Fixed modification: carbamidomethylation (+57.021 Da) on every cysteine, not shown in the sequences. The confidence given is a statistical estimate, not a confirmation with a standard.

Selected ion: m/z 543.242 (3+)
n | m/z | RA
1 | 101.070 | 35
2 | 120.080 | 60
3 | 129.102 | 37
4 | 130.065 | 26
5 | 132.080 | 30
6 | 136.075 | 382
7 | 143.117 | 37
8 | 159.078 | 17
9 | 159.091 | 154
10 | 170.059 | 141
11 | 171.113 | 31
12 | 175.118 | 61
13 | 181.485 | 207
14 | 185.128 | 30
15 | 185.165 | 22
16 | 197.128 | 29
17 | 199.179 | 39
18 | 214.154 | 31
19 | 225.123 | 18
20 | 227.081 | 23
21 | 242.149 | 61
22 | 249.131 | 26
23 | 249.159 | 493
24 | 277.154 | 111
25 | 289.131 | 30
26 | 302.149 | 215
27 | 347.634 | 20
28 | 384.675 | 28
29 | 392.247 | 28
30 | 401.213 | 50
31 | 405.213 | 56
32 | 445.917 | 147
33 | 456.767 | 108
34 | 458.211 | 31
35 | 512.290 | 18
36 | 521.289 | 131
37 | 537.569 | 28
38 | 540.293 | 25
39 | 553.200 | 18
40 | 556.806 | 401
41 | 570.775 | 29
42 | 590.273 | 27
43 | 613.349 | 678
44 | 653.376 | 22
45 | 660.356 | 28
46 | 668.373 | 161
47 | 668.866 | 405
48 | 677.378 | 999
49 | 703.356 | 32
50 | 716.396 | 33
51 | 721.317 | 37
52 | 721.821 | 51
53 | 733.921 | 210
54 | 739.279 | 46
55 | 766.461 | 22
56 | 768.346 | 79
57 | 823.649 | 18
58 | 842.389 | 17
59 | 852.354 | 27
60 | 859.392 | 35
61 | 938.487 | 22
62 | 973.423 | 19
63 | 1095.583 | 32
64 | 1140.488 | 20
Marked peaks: y2 +PW at 302.149 | y4 +CK at 590.273 | y5 +I at 703.356 | y8^2+ +NHW at 570.775 | y11^2+ +GED at 721.317 | b6 at 739.279 | precursor-NH3^3+ at 537.569 | imm W at 159.091 | y11^2+ iso1 at 721.821
Candidates:
* WGEDNHWICKPW (strong, 90%)
Modifications: only the fixed ones; Monoisotopic mass: 1626.7038 Da; Bond coverage: 6 of 11; Organism: Homo sapiens; Measured neutral mass: 1626.704 Da; Stretches of unproven order: G2-D4, N5-H6, C9-K10, P11-W12

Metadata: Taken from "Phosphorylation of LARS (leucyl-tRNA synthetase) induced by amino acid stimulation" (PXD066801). Origin (species): Homo sapiens. Experimental condition: strain: HEK293T; material: cells; genotype: overexpression of FLAG-tagged LARS; extract: anti-FLAG affinity purification, in-gel digest of LARS band. Digestion protease: trypsin. Acquisition was done on Orbitrap Eclipse.